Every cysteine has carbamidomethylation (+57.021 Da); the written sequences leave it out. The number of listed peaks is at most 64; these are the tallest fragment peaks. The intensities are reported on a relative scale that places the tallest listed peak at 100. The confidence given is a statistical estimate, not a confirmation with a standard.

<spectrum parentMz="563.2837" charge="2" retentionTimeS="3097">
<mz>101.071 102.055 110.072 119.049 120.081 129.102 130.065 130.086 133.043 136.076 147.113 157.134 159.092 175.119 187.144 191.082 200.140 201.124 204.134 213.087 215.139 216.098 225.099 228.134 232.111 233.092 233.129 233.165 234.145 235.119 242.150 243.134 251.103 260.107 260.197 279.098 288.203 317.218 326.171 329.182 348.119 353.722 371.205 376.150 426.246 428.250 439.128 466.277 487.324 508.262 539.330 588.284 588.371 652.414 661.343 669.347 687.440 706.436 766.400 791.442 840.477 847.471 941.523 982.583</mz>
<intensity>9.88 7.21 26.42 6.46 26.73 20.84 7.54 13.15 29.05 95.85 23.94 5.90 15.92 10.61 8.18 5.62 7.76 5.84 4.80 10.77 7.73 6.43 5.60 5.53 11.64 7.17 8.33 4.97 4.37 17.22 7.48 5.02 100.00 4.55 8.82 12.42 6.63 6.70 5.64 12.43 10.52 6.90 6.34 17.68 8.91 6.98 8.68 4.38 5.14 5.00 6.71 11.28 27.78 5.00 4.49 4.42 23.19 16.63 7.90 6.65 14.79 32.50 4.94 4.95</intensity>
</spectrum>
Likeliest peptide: DYCVTNLIK
How sure: high
Precursor error: -0.7 ppm
Matched intensity: 55%
Bond coverage: 6 of 8
Protein's organism: Mus musculus
Observed mass: 1124.553 Da
Residues the ladder does not order: D1-Y2, N6-L7
Labelled peaks: 251.10 a2; 136.08 imm Y; 847.47 y7; 133.04 imm C(cam); 588.37 y5; 147.11 y1; 687.44 y6; 129.10 y1-H2O; 130.09 y1-NH3; 329.18 int TNL; 279.10 b2; 232.11 int CV-CO; 260.20 y2; 439.13 b3; 200.14 int NL-CO; 428.25 int VTNL; 216.10 int TN; 201.12 int VT; 228.13 int NL; 487.32 y4; 260.11 int CV

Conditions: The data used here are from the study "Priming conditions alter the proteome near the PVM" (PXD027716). Sample: Mus musculus. The study maps proteins near the Toxoplasma gondii parasitophorous vacuole membrane in infected mouse bone marrow-derived dendritic cells primed in different ways (unprimed, Pam3CSK4, IFN gamma, IFN gamma plus Pam3CSK4). Vacuole membrane regions or GBP2-positive vacuole regions were photo-biotinylated by AutoSTOMP, enriched and identified by label-free proteomics. Only one run is deposited here. Proteins were digested with trypsin. Instrument: Q Exactive HF, HCD.